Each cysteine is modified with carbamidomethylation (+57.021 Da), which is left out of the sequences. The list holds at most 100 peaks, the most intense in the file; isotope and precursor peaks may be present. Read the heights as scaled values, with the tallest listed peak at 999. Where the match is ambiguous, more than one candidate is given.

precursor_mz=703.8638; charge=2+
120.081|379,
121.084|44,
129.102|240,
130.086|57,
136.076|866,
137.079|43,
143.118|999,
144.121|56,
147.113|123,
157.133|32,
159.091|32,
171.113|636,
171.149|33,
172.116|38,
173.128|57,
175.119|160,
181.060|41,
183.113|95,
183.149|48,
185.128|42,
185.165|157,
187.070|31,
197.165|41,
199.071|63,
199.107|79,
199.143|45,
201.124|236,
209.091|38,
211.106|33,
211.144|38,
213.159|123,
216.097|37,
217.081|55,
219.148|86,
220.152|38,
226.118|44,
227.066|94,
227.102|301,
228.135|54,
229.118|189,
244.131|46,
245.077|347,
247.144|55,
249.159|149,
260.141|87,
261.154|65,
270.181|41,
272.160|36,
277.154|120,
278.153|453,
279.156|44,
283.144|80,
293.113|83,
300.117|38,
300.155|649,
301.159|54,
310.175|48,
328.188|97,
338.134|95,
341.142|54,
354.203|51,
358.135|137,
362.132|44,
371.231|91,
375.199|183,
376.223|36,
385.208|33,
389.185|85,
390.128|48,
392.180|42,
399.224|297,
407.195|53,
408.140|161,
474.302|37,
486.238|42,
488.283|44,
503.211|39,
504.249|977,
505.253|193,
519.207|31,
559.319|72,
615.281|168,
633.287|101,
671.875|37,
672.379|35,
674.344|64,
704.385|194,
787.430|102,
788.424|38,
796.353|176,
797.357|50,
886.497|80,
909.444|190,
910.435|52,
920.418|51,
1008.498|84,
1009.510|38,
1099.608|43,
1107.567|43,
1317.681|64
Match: GIEVVIYEPEMK - secure
Precursor mass error: -2.3 ppm
Backbone bonds with an ion: 10 of 11
Protein: UDP-glucose 6-dehydrogenase (ugd, B4F145)
Protein positions: 329-340
Neutral mass: 1405.713 Da
Ion assignments:
129.102  y_1-H2O
130.086  y_1-NH3
136.076  imm Y
137.079  imm Y M+1
143.118  a_2
144.121  a_2 M+1
147.113  y_1
171.113  b_2
171.149  int. VV-CO
172.116  b_2 M+1
185.165  int. VI-CO
199.107  int. EP-CO
199.143  int. VV
201.124  int. EV-CO
209.091  int. EP-H2O
211.106  int. EV-H2O
213.159  int. VI
227.102  int. EP
229.118  int. EV
249.159  int. IY-CO
260.141  y_2-H2O
272.160  a_3
277.154  int. IY
278.153  y_2
279.156  y_2 M+1
293.113  int. YE
300.155  b_3
301.159  b_3 M+1
310.175  int. EVV-H2O
328.188  int. EVV
371.231  a_4
376.223  int. VIY
389.185  y_3-H2O
399.224  b_4
407.195  y_3
486.238  y_4-H2O
504.249  y_4
505.253  y_4 M+1
519.207  int. YEPE
615.281  y_5-H2O
633.287  y_5
796.353  y_6
797.357  y_6 M+1
909.444  y_7
1008.498  y_8
1009.510  y_8 M+1
1107.567  y_9

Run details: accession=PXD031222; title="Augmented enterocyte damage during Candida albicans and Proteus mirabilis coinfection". Species in the dataset: Candida albicans and Proteus mirabilis HI4320. The sample: strain: HI4320; medium: KBM cell culture medium; treatment: none (unconditioned medium); time: 5 h. Proteins were digested with trypsin. Which instrument? Q Exactive HF.